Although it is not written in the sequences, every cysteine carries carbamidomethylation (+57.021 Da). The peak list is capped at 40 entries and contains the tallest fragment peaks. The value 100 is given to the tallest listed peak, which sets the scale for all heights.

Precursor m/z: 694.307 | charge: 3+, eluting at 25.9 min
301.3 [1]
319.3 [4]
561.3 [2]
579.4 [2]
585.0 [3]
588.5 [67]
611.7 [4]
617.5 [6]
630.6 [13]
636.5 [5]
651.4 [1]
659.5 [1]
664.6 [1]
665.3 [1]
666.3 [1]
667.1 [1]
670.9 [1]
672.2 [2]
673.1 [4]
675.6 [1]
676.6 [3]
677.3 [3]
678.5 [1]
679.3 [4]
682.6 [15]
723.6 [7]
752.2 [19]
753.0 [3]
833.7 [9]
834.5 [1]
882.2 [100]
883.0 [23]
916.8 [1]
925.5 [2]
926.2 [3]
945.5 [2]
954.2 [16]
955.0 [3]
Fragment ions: 585.0 (y13²⁺), 723.6 (y16²⁺ +GGY), 752.2 (y17²⁺ +G), 833.7 (y18²⁺ +Y), 882.2 (y19²⁺ +P), 588.5 (y19³⁺), 617.5 (y20³⁺ +S), 319.3 (b4), 630.6 (y21-H2O³⁺ or y21-NH3³⁺), 954.2 (y21²⁺ or b22²⁺)
Proposed peptide: SSGSPYGGGYGSGGGSGGYGSR[Methyl]R
Confidence: 80%
Alternative assignments: SSGSPYGGGYGSGGGSGGYGSRR[Methyl] 10%
Source protein: Heterogeneous nuclear ribonucleoprotein A3 (HNRNPA3, P51991); Location: 355-377; Neutral mass: 2079.899 Da

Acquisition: Sampled organism(s): Homo sapiens. The study maps monomethyl-arginine and asymmetric dimethyl-arginine sites at proteome level in colorectal cancer tissue. Tissue extracts from 10 patients with stage II and III disease were pooled, digested, and methylarginine peptides were enriched with either an MMA or an ADMA motif antibody kit. Each enrichment was analysed by replicate injections. Digestion of the proteins employed trypsin. Peptides were fragmented with CID and the spectra were recorded on LTQ Orbitrap Velos. Fragment tolerance: 0.5 m/z.